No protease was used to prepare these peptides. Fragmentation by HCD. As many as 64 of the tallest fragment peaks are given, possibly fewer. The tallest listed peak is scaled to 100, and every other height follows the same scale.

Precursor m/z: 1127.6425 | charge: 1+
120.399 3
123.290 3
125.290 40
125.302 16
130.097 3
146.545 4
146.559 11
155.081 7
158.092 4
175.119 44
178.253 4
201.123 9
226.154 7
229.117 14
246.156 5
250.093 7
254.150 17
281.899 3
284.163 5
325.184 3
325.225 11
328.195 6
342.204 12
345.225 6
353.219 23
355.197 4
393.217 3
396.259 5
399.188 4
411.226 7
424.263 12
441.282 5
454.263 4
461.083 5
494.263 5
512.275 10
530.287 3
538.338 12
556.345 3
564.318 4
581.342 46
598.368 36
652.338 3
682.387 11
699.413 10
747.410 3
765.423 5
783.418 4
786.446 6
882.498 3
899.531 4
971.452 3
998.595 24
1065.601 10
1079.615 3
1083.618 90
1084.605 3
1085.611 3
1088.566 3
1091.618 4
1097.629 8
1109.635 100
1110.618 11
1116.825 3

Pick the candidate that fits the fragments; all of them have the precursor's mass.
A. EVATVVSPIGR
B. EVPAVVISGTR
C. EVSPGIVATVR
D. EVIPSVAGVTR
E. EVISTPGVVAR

Choice E, EVISTPGVVAR.

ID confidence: 99%
Interpreted peaks:
y1: 175.119
y2: 246.156
y3: 345.225
y6: 598.368
y7: 699.413
y8: 786.446
y9: 899.531
y10: 998.595
b2: 229.117
b3: 342.204
b5: 530.287
b8: 783.418
b9: 882.498
y6-NH3: 581.342
y7-NH3: 682.387
b5-H2O: 512.275
b8-H2O: 765.423
a2: 201.123
precursor-H2O: 1109.635
precursor-NH3: 1110.618
int PG: 155.081
int PGV: 254.150
int PGVV: 353.219
int TPGV: 355.197